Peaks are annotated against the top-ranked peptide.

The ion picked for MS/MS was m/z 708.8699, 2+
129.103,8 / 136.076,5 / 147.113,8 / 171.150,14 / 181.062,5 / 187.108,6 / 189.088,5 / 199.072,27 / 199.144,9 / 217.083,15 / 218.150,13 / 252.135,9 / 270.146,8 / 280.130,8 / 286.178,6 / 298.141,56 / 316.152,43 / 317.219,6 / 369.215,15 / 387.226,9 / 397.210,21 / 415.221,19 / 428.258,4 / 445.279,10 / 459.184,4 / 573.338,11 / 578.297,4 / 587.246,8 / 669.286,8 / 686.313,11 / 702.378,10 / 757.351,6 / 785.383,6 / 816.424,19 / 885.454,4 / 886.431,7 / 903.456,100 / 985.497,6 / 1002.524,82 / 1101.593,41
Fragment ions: 147.11 = y1; 218.15 = y2; 317.22 = y3; 445.28 = y4; 573.34 = y5; 702.38 = y6; 816.42 = y7; 903.46 = y8; 1002.52 = y9; 1101.59 = y10; 217.08 = b2; 316.15 = b3; 415.22 = b4; 129.10 = y1-H2O; 886.43 = y8-NH3; 985.50 = y9-NH3; 199.07 = b2-H2O; 298.14 = b3-H2O; 397.21 = b4-H2O; 189.09 = a2; 387.23 = a4; 171.15 = int(VV-CO); 187.11 = int(SV); 199.14 = int(VV); 286.18 = int(SVV); 459.18 = int(SNEQ)
Candidate: ESVVVSNEQQVAK
Match confidence: 99%
Other possibilities: none in contention
Modified residues: none
Chemical formula: C59H101N17O23
Calculated mass: 1415.7256 Da
Precursor error: -0.3 ppm
Bonds covered: 11 of 12
From protein: F-actin-capping protein subunit alpha (cpa, Q9W2N0)
Location: 214-226

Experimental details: Source species: Drosophila melanogaster. Sample conditions: strain: Schneider 2 (S2) cells; material: cultured cells; medium: Sf-900II serum-free medium. Protease used: trypsin.